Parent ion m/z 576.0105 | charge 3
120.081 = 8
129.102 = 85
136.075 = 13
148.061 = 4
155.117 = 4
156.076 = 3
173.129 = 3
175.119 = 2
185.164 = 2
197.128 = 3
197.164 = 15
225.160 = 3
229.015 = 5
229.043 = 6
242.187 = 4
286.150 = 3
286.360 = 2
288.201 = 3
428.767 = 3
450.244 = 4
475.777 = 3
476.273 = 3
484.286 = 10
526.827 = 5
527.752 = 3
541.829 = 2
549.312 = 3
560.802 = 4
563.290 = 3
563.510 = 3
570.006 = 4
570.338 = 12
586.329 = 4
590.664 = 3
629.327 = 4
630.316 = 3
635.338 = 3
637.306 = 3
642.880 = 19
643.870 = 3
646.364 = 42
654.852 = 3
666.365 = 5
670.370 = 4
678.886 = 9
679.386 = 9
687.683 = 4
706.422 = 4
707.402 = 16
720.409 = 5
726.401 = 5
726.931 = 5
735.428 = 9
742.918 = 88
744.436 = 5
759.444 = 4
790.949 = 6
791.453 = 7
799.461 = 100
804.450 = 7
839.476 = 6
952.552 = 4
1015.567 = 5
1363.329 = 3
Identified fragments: y3+ +FRQ at 450.244, y4+ +V at 549.312, y5+ +P at 646.364, y6+ +I at 759.444, y8+ +QQ at 1015.567, y10++ +IR at 642.880, y11++ +E at 707.402, y12++ +A at 742.918, y13++ +L at 799.461, b2+ +KL at 242.187, b8++ at 484.286, y2-NH3+ at 286.150, y13-NH3++ at 790.949, b2-NH3+ at 225.160, b8-NH3++ at 475.777, p-H2O+++ at 570.006, p-NH3+++ at 570.338, int. PV at 197.128, imm F at 120.081, y13-NH3++ 13C at 791.453
Assignment: KLAEIRQQIPVFRQ, probability 99%
Modifications: none
Molecular formula: C78H132N24O20
Calculated mass: 1725.0050 Da
Error: +2.7 ppm
Cleavages seen: 9 of 13
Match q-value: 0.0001
Source protein: Omega-amidase NIT2 (NIT2, Q9NQR4)
Residues: 250-263
Taxon: Homo sapiens
Order taken from the database: I5-R6, F12-Q14

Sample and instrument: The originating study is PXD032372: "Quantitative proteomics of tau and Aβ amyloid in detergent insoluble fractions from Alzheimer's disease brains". Sample origin: Homo sapiens. Recorded for this sample: material: frontal cortex; clinical group: Alzheimer's disease. The digesting enzyme was Lys-N. Spectra were recorded on Orbitrap Eclipse using HCD fragmentation.